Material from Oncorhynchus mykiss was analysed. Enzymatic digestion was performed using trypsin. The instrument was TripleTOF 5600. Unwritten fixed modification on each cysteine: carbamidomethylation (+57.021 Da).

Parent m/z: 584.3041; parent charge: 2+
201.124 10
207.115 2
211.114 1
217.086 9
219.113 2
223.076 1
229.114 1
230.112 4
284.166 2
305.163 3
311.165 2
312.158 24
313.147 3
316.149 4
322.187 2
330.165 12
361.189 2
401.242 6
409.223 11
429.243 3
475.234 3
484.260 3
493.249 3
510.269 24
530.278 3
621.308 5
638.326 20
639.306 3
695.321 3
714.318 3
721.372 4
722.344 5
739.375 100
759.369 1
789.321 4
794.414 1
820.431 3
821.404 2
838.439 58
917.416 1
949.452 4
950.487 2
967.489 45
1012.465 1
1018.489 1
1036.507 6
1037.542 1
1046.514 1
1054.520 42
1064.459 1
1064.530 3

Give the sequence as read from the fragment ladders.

The 2+ precursor at m/z 584.3041 corresponds to a neutral mass of 1166.594 Da.

y series, read from the C-terminus, starting from water plus a proton (19.018):
y2 322.187: +303.169 = a mass that would fit F + R
y3 409.223: +87.036 = S
y4 510.269: +101.046 = T
y5 638.326: +128.057 = Q
y6 739.375: +101.049 = T
y7 838.439: +99.064 = V
y8 967.489: +129.050 = E
y9 1054.520: +87.031 = S
Step from the final y ion to the whole peptide (MH+): 113.08 = L/I

b series read N-terminus first; origin at a proton (1.007):
b2 201.124: +200.117 = a mass that would fit L/I + S, or T + V
b3 330.165: +129.041 = E
b4 429.243: +99.078 = V
b5 530.278: +101.035 = T

These steps get as far as LSEVTQTS[gap 303.169], leaving the gaps open. Leu and Ile weigh the same, so both are written L.

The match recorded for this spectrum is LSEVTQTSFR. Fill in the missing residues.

FR accounts for the 303.169 gap (calc. 303.170).
Calculated mass 1166.593 Da; observed 1166.594 Da.

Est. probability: 99%
Ions assigned: [(739.375, "y6"), (838.439, "y7"), (967.489, "y8"), (1054.520, "y9"), (312.158, "b3-H2O"), (510.269, "y4"), (638.326, "y5"), (330.165, "b3"), (409.223, "y3"), (201.124, "b2"), (1036.507, "y9-H2O"), (401.242, "a4"), (621.308, "y5-NH3"), (722.344, "y6-NH3"), (316.149, "int(SEV)"), (721.372, "y6-H2O"), (230.112, "int(TQ)"), (820.431, "y7-H2O"), (429.243, "b4"), (475.234, "y8-H2O++"), (530.278, "b5"), (493.249, "y4-NH3"), (305.163, "y2-NH3"), (821.404, "y7-NH3"), (322.187, "y2"), (361.189, "y6-H2O++")]